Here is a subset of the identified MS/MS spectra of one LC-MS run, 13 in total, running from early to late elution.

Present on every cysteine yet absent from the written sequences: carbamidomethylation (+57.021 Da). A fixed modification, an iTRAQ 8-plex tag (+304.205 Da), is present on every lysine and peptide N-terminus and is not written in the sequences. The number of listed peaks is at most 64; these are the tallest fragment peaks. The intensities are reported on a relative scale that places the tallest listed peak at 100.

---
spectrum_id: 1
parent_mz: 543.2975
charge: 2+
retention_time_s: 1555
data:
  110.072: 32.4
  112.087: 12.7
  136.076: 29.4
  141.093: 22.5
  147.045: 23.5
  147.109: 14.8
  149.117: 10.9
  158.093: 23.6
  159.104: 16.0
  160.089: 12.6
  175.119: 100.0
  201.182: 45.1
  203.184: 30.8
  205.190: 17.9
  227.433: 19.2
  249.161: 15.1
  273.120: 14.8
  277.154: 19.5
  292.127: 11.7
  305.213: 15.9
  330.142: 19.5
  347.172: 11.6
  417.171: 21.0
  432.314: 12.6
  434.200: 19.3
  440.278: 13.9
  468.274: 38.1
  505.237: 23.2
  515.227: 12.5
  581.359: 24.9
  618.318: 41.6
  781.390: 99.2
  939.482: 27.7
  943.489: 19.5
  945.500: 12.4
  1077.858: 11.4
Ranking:
* YLASGDR [high]
Modifications: only the fixed ones | Monoisotopic mass: 1084.5820 Da | Explained intensity: 46% | Backbone bonds with an ion: 5 of 6 | Residues the ladder does not order: G5-D6
Fragment annotation:
imm(R-NH3): 112.087
imm(Y): 136.076
y1-NH3: 158.093
y1: 175.119
y2-NH3: 273.120
intact tag: 305.213
y3-NH3: 330.142
y3: 347.172
y4-NH3: 417.171
y4: 434.200
a1: 440.278
b1: 468.274
y5: 505.237
b2: 581.359
y6: 618.318

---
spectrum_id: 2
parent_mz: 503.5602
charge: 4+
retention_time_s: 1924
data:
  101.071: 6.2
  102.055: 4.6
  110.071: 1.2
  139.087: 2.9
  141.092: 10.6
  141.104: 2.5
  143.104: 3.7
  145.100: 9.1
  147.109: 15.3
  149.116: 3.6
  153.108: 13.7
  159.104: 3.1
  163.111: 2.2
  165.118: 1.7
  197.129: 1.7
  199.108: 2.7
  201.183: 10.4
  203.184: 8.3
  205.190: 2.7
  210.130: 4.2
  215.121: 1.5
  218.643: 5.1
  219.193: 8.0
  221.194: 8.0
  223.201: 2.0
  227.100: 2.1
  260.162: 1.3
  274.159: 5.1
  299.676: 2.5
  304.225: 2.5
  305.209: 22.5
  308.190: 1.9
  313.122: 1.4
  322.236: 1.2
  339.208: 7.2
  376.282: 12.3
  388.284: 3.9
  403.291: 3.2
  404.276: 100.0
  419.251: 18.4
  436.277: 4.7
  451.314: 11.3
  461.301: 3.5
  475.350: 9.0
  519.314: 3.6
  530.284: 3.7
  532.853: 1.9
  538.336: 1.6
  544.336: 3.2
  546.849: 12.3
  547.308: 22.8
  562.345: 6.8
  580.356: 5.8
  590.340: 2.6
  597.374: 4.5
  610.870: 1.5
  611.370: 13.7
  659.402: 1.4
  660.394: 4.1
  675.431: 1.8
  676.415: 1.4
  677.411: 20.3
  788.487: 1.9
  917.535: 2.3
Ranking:
* NQLKELPEK [high]
Modifications: only the fixed ones | Monoisotopic mass: 2010.2242 Da | Explained intensity: 36% | Backbone bonds with an ion: 8 of 8 | Residues the ladder does not order: none
Fragment annotation:
imm(Q): 101.071
imm(E): 102.055
intact tag: 305.209
y3++: 339.208
b1: 419.251
y1: 451.314
a2: 519.314
b2-NH3: 530.284
b4-NH3++: 538.336
b4++: 546.849
b2: 547.308
y2-H2O: 562.345
y2: 580.356
b5++: 611.370
y3-H2O: 659.402
b3: 660.394
int. LKE: 675.431
y6++: 676.415
y3: 677.411

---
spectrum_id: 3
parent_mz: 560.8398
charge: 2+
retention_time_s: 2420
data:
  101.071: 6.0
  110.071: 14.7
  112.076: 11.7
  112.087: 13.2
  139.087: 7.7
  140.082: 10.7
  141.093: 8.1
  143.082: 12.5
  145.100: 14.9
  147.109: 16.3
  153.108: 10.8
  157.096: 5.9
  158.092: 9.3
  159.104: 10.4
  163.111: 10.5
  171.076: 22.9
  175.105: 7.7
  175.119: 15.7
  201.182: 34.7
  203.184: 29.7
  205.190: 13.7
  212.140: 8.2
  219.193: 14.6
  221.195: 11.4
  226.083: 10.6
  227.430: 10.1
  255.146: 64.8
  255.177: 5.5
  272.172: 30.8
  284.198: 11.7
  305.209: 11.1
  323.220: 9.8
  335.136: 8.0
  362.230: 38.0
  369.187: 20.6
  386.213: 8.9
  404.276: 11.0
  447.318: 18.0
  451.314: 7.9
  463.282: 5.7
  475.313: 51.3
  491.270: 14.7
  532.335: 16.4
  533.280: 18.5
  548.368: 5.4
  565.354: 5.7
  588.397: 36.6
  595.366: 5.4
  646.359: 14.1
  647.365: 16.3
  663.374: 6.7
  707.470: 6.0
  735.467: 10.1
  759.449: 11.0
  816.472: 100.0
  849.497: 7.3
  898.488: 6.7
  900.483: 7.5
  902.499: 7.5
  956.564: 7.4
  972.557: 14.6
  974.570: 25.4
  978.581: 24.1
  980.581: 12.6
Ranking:
* GLIFNPR [high]
Modifications: only the fixed ones | Monoisotopic mass: 1119.6707 Da | Explained intensity: 38% | Backbone bonds with an ion: 6 of 6 | Residues the ladder does not order: none
Fragment annotation:
imm(R-NH3): 112.087
y1-NH3: 158.092
y1: 175.119
y2-NH3: 255.146
y2: 272.172
intact tag: 305.209
b1: 362.230
y3-NH3: 369.187
y3: 386.213
a2: 447.318
b2: 475.313
y4: 533.280
b3: 588.397
y5: 646.359
a4: 707.470
b4: 735.467
y6: 759.449
b5: 849.497

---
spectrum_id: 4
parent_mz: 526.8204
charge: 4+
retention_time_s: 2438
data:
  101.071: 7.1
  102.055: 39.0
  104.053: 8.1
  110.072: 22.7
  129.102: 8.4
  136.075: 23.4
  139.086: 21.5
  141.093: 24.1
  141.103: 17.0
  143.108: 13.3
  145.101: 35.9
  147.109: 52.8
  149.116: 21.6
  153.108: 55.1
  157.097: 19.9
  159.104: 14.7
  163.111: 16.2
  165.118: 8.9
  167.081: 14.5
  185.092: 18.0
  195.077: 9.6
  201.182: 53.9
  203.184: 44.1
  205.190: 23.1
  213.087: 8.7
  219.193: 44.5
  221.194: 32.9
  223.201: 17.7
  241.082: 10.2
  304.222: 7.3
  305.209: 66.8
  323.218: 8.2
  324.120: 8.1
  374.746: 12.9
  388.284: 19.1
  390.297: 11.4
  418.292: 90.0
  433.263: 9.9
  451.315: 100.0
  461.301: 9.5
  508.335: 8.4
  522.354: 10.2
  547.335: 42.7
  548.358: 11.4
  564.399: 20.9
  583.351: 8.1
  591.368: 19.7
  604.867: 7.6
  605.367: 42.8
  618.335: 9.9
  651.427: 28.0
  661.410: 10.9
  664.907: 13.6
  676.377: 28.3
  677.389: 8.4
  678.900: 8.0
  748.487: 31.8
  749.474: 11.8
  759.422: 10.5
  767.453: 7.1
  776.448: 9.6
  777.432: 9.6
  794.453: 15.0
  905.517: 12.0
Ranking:
* LEETKFPSIK [high]
Modifications: only the fixed ones | Monoisotopic mass: 2103.2708 Da | Explained intensity: 38% | Backbone bonds with an ion: 9 of 9 | Residues the ladder does not order: none
Fragment annotation:
imm(E): 102.055
intact tag: 305.209
y4++: 374.746
a1: 390.297
b1: 418.292
y1: 451.315
b2: 547.335
y2: 564.399
b5++: 605.367
y3: 651.427
b3: 676.377
b6++: 678.900
y4: 748.487
b4-H2O: 759.422
b4: 777.432

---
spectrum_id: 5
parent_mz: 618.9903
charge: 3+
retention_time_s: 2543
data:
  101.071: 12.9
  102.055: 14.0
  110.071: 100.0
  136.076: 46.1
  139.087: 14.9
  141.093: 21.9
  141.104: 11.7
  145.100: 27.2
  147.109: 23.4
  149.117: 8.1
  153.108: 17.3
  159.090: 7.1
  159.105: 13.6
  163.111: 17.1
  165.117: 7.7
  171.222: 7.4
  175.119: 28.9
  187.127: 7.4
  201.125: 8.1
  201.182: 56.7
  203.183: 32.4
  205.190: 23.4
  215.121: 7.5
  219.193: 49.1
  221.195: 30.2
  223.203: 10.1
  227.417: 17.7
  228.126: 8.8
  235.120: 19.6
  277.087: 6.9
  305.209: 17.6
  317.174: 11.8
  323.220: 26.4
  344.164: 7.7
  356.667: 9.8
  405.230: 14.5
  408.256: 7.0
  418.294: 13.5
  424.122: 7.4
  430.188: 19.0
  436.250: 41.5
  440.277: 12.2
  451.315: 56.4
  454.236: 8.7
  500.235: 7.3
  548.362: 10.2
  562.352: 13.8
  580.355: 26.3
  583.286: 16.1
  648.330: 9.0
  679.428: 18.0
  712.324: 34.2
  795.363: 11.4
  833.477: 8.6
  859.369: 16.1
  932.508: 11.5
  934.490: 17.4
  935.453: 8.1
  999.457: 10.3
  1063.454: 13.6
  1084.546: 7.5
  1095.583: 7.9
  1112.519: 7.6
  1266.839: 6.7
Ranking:
* MM[Oxidation]EM[Oxidation]FGLVEK [high]
Modifications: oxidation on M2 and oxidation on M4 | Monoisotopic mass: 1853.9551 Da | Explained intensity: 26% | Backbone bonds with an ion: 8 of 9 | Residues the ladder does not order: F5-G6
Fragment annotation:
imm(E): 102.055
intact tag: 305.209
a1: 408.256
b1: 436.250
y1: 451.315
y2-H2O: 562.352
y2: 580.355
b2: 583.286
b3-CH4SO: 648.330
y3: 679.428
b3: 712.324
b4-CH4SO: 795.363
b4: 859.369
b6-CH4SO: 999.457
b6: 1063.454

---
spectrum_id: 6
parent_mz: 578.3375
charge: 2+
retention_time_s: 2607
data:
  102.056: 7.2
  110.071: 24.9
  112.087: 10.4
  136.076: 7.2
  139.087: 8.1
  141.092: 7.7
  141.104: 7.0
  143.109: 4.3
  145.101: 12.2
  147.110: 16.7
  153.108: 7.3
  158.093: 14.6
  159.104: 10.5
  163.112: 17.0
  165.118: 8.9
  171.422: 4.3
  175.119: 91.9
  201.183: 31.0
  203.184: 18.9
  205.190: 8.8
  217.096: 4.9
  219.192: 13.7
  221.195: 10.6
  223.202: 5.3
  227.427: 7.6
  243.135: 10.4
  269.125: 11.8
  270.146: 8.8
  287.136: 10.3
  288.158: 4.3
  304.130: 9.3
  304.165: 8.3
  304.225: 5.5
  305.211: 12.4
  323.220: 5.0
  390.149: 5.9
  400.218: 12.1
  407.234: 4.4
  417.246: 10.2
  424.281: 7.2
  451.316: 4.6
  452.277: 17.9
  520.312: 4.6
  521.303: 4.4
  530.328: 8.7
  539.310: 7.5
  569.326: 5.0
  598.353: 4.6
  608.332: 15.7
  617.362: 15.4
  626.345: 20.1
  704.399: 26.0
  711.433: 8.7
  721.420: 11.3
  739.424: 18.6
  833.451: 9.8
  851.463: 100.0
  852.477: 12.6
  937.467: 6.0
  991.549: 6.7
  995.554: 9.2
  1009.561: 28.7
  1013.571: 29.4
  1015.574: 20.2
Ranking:
* FSSLIER [high]
Modifications: only the fixed ones | Monoisotopic mass: 1154.6602 Da | Explained intensity: 41% | Backbone bonds with an ion: 6 of 6 | Residues the ladder does not order: none
Fragment annotation:
imm(E): 102.056
imm(R-NH3): 112.087
y1-NH3: 158.093
y1: 175.119
int. SSL-H2O: 270.146
y2-NH3: 287.136
int. SSL: 288.158
y2: 304.165
intact tag: 305.211
y3-NH3: 400.218
y3: 417.246
a1: 424.281
b1: 452.277
b2-H2O: 521.303
y4: 530.328
b2: 539.310
precursor-H2O++: 569.326
a3: 598.353
b3-H2O: 608.332
y5: 617.362
b3: 626.345
y6: 704.399
a4: 711.433
b4-H2O: 721.420
b4: 739.424

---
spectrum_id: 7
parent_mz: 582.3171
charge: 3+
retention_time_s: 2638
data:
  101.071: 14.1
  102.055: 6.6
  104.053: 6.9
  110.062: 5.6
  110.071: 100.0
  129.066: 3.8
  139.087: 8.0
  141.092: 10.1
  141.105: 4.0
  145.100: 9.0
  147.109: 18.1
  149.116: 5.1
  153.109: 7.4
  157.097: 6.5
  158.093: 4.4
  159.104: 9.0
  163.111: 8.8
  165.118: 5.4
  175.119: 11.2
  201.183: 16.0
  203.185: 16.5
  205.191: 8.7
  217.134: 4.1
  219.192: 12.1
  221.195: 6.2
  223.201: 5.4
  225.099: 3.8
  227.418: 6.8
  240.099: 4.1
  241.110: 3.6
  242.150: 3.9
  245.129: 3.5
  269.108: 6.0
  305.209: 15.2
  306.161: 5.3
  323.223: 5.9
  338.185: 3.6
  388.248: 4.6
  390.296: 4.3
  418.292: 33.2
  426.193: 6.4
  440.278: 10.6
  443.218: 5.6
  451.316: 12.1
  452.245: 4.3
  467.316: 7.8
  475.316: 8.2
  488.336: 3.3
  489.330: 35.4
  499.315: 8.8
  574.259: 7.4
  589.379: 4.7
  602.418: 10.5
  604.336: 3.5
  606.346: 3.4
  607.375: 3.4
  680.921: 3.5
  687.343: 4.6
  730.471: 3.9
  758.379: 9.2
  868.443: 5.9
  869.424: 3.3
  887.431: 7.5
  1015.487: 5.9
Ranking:
* LALQQEALMHMR [high]
Modifications: only the fixed ones | Monoisotopic mass: 1743.9431 Da | Explained intensity: 50% | Backbone bonds with an ion: 11 of 11 | Residues the ladder does not order: none
Fragment annotation:
imm(Q): 101.071
imm(E): 102.055
imm(M): 104.053
imm(H): 110.071
y1-NH3: 158.093
y1: 175.119
int. MH-CO: 241.110
int. LQ: 242.150
int. MH: 269.108
y2: 306.161
a1: 390.296
b1: 418.292
y3-NH3: 426.193
y3: 443.218
b2: 489.330
y4: 574.259
b3: 602.418
y5: 687.343
b4: 730.471
y6: 758.379
y7-H2O: 869.424
y7: 887.431
y8: 1015.487

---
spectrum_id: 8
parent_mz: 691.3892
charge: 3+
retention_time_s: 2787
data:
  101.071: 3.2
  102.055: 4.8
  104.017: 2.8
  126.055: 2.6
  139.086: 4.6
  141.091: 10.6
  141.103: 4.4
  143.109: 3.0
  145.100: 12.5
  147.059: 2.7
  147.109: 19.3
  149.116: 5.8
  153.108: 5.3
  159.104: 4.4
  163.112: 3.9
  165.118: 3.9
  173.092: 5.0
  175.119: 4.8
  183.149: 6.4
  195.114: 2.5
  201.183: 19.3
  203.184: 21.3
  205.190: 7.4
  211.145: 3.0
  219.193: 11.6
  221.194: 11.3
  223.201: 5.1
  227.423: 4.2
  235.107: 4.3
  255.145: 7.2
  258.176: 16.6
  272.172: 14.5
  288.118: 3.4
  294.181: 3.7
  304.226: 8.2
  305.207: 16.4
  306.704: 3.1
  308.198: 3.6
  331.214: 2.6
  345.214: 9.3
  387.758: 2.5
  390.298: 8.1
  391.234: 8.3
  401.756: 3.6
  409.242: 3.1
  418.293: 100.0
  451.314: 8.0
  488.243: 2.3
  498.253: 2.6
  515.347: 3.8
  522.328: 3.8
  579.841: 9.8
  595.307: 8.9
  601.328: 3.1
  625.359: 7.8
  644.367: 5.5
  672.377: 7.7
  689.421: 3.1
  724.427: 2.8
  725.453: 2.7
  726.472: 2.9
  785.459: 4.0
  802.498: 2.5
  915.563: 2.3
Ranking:
* RVELLQDELALSEPR [high]
Modifications: only the fixed ones | Monoisotopic mass: 2071.1580 Da | Explained intensity: 18% | Backbone bonds with an ion: 10 of 14 | Residues the ladder does not order: R1-E3, L5-Q6, S12-E13
Fragment annotation:
imm(Q): 101.071
imm(E): 102.055
y1: 175.119
y2-NH3: 255.145
y2: 272.172
b3++: 345.214
b4++: 401.756
y4: 488.243
b6++: 522.328
b7++: 579.841
y5: 601.328
b8++: 644.367
y6: 672.377
b3: 689.421
y7: 785.459
b4: 802.498

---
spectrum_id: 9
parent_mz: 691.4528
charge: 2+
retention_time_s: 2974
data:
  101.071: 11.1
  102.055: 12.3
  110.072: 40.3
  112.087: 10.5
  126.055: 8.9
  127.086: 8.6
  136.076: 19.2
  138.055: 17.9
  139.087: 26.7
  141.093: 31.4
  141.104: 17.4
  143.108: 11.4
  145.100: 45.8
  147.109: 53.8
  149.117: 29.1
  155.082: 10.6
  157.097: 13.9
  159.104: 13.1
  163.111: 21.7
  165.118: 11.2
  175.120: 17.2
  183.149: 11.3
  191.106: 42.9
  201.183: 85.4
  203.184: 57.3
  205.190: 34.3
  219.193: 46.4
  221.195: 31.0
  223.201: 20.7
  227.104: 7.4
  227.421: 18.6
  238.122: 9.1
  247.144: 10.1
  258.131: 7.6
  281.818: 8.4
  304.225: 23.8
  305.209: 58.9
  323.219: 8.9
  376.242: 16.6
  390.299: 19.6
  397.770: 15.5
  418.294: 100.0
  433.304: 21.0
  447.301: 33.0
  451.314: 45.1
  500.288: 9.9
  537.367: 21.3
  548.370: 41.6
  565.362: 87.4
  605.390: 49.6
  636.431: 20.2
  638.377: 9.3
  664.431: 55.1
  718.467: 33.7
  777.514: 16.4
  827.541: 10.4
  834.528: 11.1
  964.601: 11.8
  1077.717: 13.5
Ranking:
* IFVLGPK [high]
Modifications: only the fixed ones | Monoisotopic mass: 1380.8954 Da | Explained intensity: 38% | Backbone bonds with an ion: 6 of 6 | Residues the ladder does not order: none
Fragment annotation:
intact tag: 305.209
a1: 390.299
b1: 418.294
y1-H2O: 433.304
y1: 451.314
a2: 537.367
y2: 548.370
b2: 565.362
y3: 605.390
a3: 636.431
b3: 664.431
y4: 718.467
b4: 777.514
b5: 834.528
y6: 964.601

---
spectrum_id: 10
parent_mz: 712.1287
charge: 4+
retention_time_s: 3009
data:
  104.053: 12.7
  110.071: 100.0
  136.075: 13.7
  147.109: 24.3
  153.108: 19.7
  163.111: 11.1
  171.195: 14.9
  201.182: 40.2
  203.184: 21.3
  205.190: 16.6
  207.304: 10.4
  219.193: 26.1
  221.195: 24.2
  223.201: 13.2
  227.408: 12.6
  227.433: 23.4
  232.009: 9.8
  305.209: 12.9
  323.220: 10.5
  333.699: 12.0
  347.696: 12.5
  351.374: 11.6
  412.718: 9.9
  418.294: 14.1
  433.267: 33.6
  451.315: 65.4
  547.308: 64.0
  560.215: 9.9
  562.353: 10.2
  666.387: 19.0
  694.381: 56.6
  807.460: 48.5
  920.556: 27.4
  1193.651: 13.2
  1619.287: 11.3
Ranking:
* QNFLLFDMTTHPVTNTTEK [fairly high]
Modifications: only the fixed ones | Monoisotopic mass: 2844.4941 Da | Explained intensity: 55% | Backbone bonds with an ion: 7 of 18 | Residues the ladder does not order: F6-H11, P12-E18
Fragment annotation:
imm(M): 104.053
imm(H): 110.071
intact tag: 305.209
b1: 433.267
y1: 451.315
b2: 547.308
y2-H2O: 562.353
a3: 666.387
b3: 694.381
b4: 807.460
b5: 920.556
y8: 1193.651

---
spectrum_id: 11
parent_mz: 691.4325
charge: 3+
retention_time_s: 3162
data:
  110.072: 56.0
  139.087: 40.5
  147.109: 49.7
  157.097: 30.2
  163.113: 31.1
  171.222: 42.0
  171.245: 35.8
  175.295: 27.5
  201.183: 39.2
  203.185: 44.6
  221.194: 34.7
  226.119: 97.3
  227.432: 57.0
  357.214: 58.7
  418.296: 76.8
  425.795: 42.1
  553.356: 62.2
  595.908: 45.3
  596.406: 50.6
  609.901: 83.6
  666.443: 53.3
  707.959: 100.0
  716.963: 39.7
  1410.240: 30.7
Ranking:
* IKPTGLLTVPSPQI [high]
Modifications: only the fixed ones | Monoisotopic mass: 2071.2866 Da | Explained intensity: 50% | Backbone bonds with an ion: 7 of 13 | Residues the ladder does not order: P3-G5, V9-S11, P12-I14
Fragment annotation:
int. PQ: 226.119
y3: 357.214
b1: 418.296
b2++: 425.795
b5++: 553.356
b6++: 609.901
b7++: 666.443
b8-H2O++: 707.959
b8++: 716.963

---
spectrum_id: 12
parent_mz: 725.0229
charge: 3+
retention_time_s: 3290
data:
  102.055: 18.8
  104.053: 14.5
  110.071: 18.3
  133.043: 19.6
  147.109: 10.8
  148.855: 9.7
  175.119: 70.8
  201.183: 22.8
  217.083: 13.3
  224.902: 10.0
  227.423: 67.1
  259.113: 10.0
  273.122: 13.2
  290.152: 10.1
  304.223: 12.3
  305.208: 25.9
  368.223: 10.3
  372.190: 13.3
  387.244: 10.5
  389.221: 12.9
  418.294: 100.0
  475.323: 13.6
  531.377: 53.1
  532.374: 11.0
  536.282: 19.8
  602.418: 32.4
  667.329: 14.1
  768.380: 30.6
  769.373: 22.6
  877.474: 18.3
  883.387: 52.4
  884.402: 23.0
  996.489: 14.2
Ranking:
* LLACDGNEIDTMFVDR [high]
Modifications: only the fixed ones | Monoisotopic mass: 2172.0498 Da | Explained intensity: 64% | Backbone bonds with an ion: 11 of 15 | Residues the ladder does not order: C4-D5, G6-E8, V14-D15
Fragment annotation:
imm(E): 102.055
imm(M): 104.053
imm(C(cam)): 133.043
y1: 175.119
int. DT: 217.083
y2-NH3: 273.122
y3-NH3: 372.190
y3: 389.221
b1: 418.294
b2: 531.377
y4: 536.282
b3: 602.418
y5: 667.329
y6: 768.380
b5: 877.474
y7: 883.387
y8: 996.489

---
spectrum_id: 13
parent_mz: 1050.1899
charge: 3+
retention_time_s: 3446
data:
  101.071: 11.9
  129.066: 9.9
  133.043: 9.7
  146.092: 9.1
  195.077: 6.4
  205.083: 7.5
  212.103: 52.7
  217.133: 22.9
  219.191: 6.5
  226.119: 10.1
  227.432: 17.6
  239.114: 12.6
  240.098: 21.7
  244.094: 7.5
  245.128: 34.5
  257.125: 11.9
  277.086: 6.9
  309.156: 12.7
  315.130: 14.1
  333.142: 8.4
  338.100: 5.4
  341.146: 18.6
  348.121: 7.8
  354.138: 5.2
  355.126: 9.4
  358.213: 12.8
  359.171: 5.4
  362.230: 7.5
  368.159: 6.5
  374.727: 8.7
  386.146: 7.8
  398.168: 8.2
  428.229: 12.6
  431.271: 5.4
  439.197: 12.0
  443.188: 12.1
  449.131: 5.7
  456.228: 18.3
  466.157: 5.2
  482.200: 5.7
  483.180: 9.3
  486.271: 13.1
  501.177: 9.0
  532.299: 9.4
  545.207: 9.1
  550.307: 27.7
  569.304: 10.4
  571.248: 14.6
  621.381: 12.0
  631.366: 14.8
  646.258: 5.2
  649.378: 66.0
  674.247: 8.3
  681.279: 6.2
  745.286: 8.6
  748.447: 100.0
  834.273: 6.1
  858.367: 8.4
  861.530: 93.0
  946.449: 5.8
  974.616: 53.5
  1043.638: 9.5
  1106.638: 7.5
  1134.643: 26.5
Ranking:
* GTSVVLICPQDGM[Oxidation]EAIPNPFIQQQDA [fairly high]
Modifications: oxidation on M13 | Monoisotopic mass: 3147.5523 Da | Explained intensity: 72% | Backbone bonds with an ion: 10 of 25 | Residues the ladder does not order: T2-S3, P9-N18, P19-Q23, D25-A26
Fragment annotation:
imm(Q): 101.071
imm(C(cam)): 133.043
y2: 205.083
int. PN: 212.103
int. PF-CO: 217.133
int. PQ: 226.119
int. PF: 245.128
int. QQ: 257.125
int. PNP: 309.156
y3-H2O: 315.130
y3: 333.142
int. PQD: 341.146
int. M[Oxidation]EA: 348.121
int. PFI: 358.213
int. NPF: 359.171
b1: 362.230
int. CPQ: 386.146
int. PQDG: 398.168
y4-H2O: 443.188
int. DGM[Oxidation]E: 449.131
int. VLIC: 486.271
b3-H2O: 532.299
b3: 550.307
int. PNPFI: 569.304
y5-H2O: 571.248
a4: 621.381
b4-H2O: 631.366
b4: 649.378
b5: 748.447
b6: 861.530
y8: 946.449
b7: 974.616
b8: 1134.643

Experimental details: Organism of origin: Capra hircus. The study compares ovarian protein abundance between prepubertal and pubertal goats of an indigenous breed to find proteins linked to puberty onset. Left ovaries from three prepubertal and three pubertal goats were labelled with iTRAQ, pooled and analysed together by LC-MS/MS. Experimental condition: strain: Anhui white goat; material: ovary; itraq mix: prepubertal and pubertal ovaries. The digesting enzyme was trypsin. The data come from Q Exactive HF.